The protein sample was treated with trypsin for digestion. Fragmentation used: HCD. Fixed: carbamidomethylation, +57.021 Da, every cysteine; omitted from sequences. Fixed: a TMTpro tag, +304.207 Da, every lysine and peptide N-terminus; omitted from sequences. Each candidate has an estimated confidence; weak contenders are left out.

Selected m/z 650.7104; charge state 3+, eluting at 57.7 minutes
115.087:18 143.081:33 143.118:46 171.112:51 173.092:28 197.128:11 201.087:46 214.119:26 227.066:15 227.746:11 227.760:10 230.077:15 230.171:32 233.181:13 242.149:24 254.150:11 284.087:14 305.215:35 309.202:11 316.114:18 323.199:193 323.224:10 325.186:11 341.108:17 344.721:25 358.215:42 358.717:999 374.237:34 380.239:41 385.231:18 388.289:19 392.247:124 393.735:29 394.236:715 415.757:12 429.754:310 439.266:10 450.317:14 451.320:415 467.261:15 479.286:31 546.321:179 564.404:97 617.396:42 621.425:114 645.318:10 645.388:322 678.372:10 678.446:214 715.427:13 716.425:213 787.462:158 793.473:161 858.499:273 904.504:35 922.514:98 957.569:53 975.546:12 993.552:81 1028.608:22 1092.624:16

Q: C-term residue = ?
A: K (lysine).

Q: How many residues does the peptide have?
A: It has 15 residues.

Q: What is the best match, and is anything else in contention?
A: SPGVAAAVAEDGGLK
Reliability: 0.99

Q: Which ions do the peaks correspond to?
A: 115.09 internal AA-CO; 143.08 internal AA; 143.12 internal VA-CO; 171.11 internal VA; 173.09 internal AE-CO; 201.09 internal AE; 214.12 internal AAA; 230.08 internal DGG; 242.15 internal VAA; 254.15 internal PGV; 305.22 cleaved tag; 316.11 internal AED; 325.19 internal PGVA; 392.25 b1; 451.32 y1; 467.26 internal PGVAAA; 546.32 b3; 564.40 y2; 617.40 a4; 621.43 y3; 645.39 b4; 678.45 y4; 716.43 b5; 787.46 b6; 793.47 y5; 858.50 b7; 904.50 y6-H2O; 922.51 y6; 957.57 b8; 975.55 y7-H2O; 993.55 y7; 1028.61 b9; 1092.62 y8